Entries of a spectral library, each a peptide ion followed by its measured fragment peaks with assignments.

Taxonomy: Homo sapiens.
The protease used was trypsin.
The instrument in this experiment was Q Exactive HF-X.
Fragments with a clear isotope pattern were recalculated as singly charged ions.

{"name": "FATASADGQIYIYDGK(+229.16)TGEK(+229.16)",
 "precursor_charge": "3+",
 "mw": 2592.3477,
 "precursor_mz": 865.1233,
 "mz": [101.071,102.055,110.072,120.081,136.076,145.098,155.082,155.127,156.124,159.077,173.093,173.150,175.120,186.088,188.160,190.083,191.118,212.103,214.546,214.555,219.114,226.119,230.171,242.114,248.182,249.161,260.123,276.135,277.155,283.105,288.135,299.173,301.115,302.151,313.152,320.162,345.193,372.153,373.188,376.277,384.190,414.199,428.178,441.173,442.210,562.342,663.390,833.461,921.548,923.555,1077.670,1192.696,1198.632,1355.760,1468.846,1477.793,1631.910,1744.993,1778.009,1850.051,1930.075,2045.104,2117.138,2204.173],
 "ab": [7.0,5.5,9.2,49.8,16.5,8.9,3.4,3.8,3.5,9.2,15.8,5.8,6.4,7.1,3.3,4.7,23.6,4.8,3.9,15.5,34.3,4.6,56.5,7.7,3.1,5.5,6.0,4.0,5.6,3.3,3.8,3.8,18.9,28.1,5.5,15.4,4.5,4.1,5.4,19.7,3.2,5.3,3.4,3.2,2.9,6.9,12.5,3.6,6.4,5.6,100.0,22.4,4.9,51.6,31.6,5.3,65.8,24.1,6.8,25.0,21.0,16.0,3.9,5.7],
 "ion": ["immonium Q","immonium E","","immonium F","immonium Y","int AT-CO","int AT-H2O","","","int AS","int AT","","","int GQ","","","a2","","","","b2","","tag ion","int TAS-H2O","","int IY-CO","int TAS","","int IY","","","int GQI","int DGQ","b3-H2O","","b3","","int ADGQ","b4-H2O","y1","","int DGQI","","","","y3","y4","","","","y6","y7","","y8","y9","","y10","y11","","","y13","y14","",""]}
Assignment confidence: 0.99

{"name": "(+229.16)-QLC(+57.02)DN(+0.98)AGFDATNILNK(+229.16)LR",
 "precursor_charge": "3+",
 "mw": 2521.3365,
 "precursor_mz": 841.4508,
 "mz": [101.071,102.055,110.072,120.081,124.087,133.043,136.076,159.092,173.150,175.120,175.157,176.160,177.103,186.154,188.160,205.098,230.171,247.198,248.182,288.204,313.245,320.125,330.235,358.230,376.277,447.315,471.315,475.346,562.341,631.346,725.406,742.479,746.374,759.507,764.385,793.451,855.565,861.401,872.592,885.632,932.438,985.677,989.460,1082.692,1099.722,1116.686,1183.621,1200.768,1251.555,1271.804,1386.837,1505.837,1555.879,1590.925,1661.961,1692.941,1776.988,1921.052,2050.097,2350.217,2367.235,2458.396,2505.333,2522.354],
 "ab": [4.8,4.5,22.1,41.7,5.4,5.5,15.7,4.3,8.8,28.9,4.2,7.0,6.5,7.5,6.2,5.1,100.0,4.4,10.7,6.4,4.3,6.9,16.9,46.0,16.9,8.3,23.5,4.4,4.9,9.7,4.2,7.7,26.6,9.0,9.2,4.5,6.5,33.4,16.4,7.2,13.7,6.9,11.0,4.3,11.0,6.5,5.1,9.0,9.5,40.6,7.2,11.0,5.9,11.1,39.3,8.0,10.1,4.6,6.0,6.4,12.8,12.5,7.0,41.0],
 "ion": ["immonium Q","","","immonium F","","immonium C(cam)","","","","y1","","","int GF-CO","","","int GF","tag ion","","","y2","","int GFD","a1","b1","","","b2","","","b3","","y4-NH3","b4","y4","","","y5-NH3","b5","y5","","b6","y6","b7","y7-NH3","y7","","","y8","b9","y9","y10","","","y12","y13","","y14","","","","","","","precursor"]}
Assignment confidence: 0.99

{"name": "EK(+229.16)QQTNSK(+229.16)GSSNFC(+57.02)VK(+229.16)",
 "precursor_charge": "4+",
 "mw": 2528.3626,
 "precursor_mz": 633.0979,
 "mz": [101.071,102.055,110.072,120.081,133.043,158.093,165.103,173.150,175.119,202.083,212.104,214.669,230.171,232.112,240.099,248.182,272.172,308.108,313.245,330.271,376.277,386.261,417.247,427.288,441.303,469.299,475.346,486.326,487.309,514.320,584.340,597.358,615.322,615.367,616.313,635.377,703.393,782.445,826.463,844.471,848.403,849.407,1108.520,1108.605,1110.527,1110.614,1149.617,1201.623,1402.809,1459.830,1484.840,1518.869,1546.864,1571.867,1667.883,1685.909,1712.894,1729.920,1747.942,1769.937,1786.959,1867.017,2527.281,2529.455],
 "ab": [18.8,7.0,5.0,24.5,8.7,3.4,5.8,4.6,18.9,3.4,3.0,5.0,63.9,6.5,6.0,4.7,3.8,3.8,7.2,5.6,86.1,9.2,7.3,2.9,6.4,25.9,64.0,7.8,36.2,4.8,3.3,20.8,11.8,18.4,6.2,47.4,3.4,9.6,4.7,4.1,3.3,6.0,4.7,9.8,5.6,7.0,12.9,48.5,5.7,4.5,9.2,3.2,3.4,8.7,4.9,11.3,3.8,10.5,17.6,3.3,11.3,4.3,5.8,100.0],
 "ion": ["immonium Q","a1","","immonium F","immonium C(cam)","","","","","int NS","","","tag ion","","","","","int FC(+57.02)","","","y1","","","","","b2-H2O","y2","int K(+229.16)Q","b2","","","b3-H2O","","b3","","y3","","y4","b5-H2O","b5","","","","","","","","","b8","b9","y9","a10","b10","y10","","y11","","b12-H2O","b12","y12-NH3","y12","","",""]}
Assignment confidence: 0.99

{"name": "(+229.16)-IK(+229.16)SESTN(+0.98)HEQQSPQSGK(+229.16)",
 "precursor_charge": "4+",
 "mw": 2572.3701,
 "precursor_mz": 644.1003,
 "mz": [101.071,102.055,110.072,115.087,155.126,156.077,156.123,158.137,171.077,173.150,175.119,176.160,198.088,198.124,199.072,214.921,216.099,225.099,226.119,230.171,239.115,240.098,248.182,257.125,267.109,313.152,315.260,343.255,376.277,433.299,520.331,573.327,603.825,631.361,648.390,728.416,734.899,741.443,745.442,832.474,916.591,1003.622,1062.571,1104.673,1121.687,1173.693,1219.697,1310.747,1328.760,1338.744,1356.756,1457.804,1468.799,1485.798,1502.825,1595.845,1613.858,1631.888,1724.902,1742.919,1784.930,1793.902,1811.932,1931.162],
 "ab": [10.7,4.3,24.1,4.4,2.7,2.7,1.9,2.4,2.3,4.9,4.9,3.0,2.1,3.0,1.9,12.8,2.0,2.7,7.4,39.3,1.9,5.3,3.6,2.1,2.1,2.8,2.2,2.9,7.9,20.8,39.4,2.1,2.3,5.6,11.9,5.3,1.9,2.4,60.2,11.6,5.4,3.9,3.3,7.4,9.3,3.7,100.0,13.3,22.6,11.7,69.7,6.5,3.4,40.9,11.7,8.6,34.6,4.4,4.5,9.5,2.7,2.1,6.8,20.5],
 "ion": ["immonium Q","immonium E","immonium H","","","","","","","","","","int QS-H2O","int PQ-CO","","","int QS","","int PQ","tag ion","int HE-CO","","","int QQ","int HE","int QSP","a1","b1","y1","y2","y3","","","y4-NH3","y4","y5-NH3","","","y5","y6","b4","b5","","b6","","","b7","","a8","b8-H2O","b8","a9","","b9","","b10-H2O","b10","","b11-NH3","","","","b12-NH3",""]}
Assignment confidence: 0.99